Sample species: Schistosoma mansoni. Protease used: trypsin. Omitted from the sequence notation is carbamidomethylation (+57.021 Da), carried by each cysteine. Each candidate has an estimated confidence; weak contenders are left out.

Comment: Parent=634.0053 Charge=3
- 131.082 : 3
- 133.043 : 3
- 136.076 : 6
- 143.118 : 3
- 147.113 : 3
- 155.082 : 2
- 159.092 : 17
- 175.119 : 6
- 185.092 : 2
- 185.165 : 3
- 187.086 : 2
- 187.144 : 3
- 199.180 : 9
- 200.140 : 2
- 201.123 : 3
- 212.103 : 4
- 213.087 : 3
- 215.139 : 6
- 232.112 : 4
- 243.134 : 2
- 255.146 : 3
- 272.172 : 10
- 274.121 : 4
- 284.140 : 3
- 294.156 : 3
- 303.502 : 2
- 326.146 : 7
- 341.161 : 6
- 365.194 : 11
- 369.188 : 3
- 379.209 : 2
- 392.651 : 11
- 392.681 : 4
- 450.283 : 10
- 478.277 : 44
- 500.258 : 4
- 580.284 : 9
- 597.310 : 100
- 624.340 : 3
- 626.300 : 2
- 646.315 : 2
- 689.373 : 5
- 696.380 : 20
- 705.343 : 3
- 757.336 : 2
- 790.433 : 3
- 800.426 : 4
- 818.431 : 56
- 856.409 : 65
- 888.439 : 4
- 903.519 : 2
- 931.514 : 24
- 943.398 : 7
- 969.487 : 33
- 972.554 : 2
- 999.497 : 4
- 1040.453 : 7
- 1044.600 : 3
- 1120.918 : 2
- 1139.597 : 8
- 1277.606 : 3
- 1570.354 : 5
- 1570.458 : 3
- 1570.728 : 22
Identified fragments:
mz,ion
175.119,y1
272.172,y2
500.258,y4
597.310,y5
696.380,y6
856.409,y7
969.487,y8
1139.597,y10
294.156,b3
365.194,b4
478.277,b5
818.431,b8
931.514,b9
1044.600,b10
255.146,y2-NH3
369.188,y3-NH3
580.284,y5-NH3
800.426,b8-H2O
450.283,a5
790.433,a8
903.519,a9
212.103,int PN
274.121,int LC
284.140,int PW
326.146,int PNN
341.161,int PWG
133.043,Imm-C(cam)
159.092,Imm-W
Possible peptides:
1. HGVAIPWGILCVPNNPR - secure, 99%
Elemental formula: C86H134N26O21S
Calculated mass: 1898.9938 Da
Error: +0.2 ppm
Share of listed intensity explained: 75%
Bonds covered: 12 of 16
Species: Schistosoma mansoni
Neutral mass: 1898.994 Da
Residues the ladder does not order: H1-V3, P6-W7